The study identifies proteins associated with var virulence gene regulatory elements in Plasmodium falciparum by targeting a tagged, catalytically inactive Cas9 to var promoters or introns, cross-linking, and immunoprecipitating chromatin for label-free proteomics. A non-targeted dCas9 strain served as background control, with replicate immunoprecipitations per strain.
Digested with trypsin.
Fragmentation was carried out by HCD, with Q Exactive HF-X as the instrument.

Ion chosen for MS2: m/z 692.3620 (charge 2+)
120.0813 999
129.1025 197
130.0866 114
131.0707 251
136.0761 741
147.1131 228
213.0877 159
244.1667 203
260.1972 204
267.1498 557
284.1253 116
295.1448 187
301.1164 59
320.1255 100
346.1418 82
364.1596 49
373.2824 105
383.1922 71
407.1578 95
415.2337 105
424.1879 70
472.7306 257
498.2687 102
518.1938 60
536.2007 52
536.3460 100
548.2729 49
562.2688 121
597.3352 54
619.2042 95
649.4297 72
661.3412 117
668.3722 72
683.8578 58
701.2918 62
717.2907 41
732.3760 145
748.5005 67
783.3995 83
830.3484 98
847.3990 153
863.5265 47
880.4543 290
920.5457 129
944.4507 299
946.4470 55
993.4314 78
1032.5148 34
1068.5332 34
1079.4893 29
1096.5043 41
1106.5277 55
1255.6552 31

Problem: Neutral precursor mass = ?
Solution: It comes to 1382.709 Da, via (m/z − 1.00728) × 2.

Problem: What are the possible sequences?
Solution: QGDYGDVLYILK
Confidence: firm, 99%
Close rivals: none in contention

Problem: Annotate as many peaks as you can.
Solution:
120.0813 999 ?
129.1025 197 y1-H2O
130.0866 114 y1-NH3
131.0707 251 ?
136.0761 741 immonium Y
147.1131 228 y1
213.0877 159 ?
244.1667 203 ?
260.1972 204 y2
267.1498 557 ?
284.1253 116 ?
295.1448 187 ?
301.1164 59 b3
320.1255 100 ?
346.1418 82 ?
364.1596 49 ?
373.2824 105 y3
383.1922 71 ?
407.1578 95 ?
415.2337 105 ?
424.1879 70 ?
472.7306 257 ?
498.2687 102 ?
518.1938 60 ?
536.2007 52 ?
536.3460 100 y4
548.2729 49 ?
562.2688 121 ?
597.3352 54 ?
619.2042 95 b6-NH3
649.4297 72 y5
661.3412 117 ?
668.3722 72 ?
683.8578 58 ?
701.2918 62 ?
717.2907 41 b7-H2O
732.3760 145 ?
748.5005 67 y6
783.3995 83 ?
830.3484 98 ?
847.3990 153 ?
863.5265 47 y7
880.4543 290 ?
920.5457 129 y8
944.4507 299 ?
946.4470 55 ?
993.4314 78 b9-H2O
1032.5148 34 ?
1068.5332 34 ?
1079.4893 29 ?
1096.5043 41 ?
1106.5277 55 b10-H2O
1255.6552 31 y11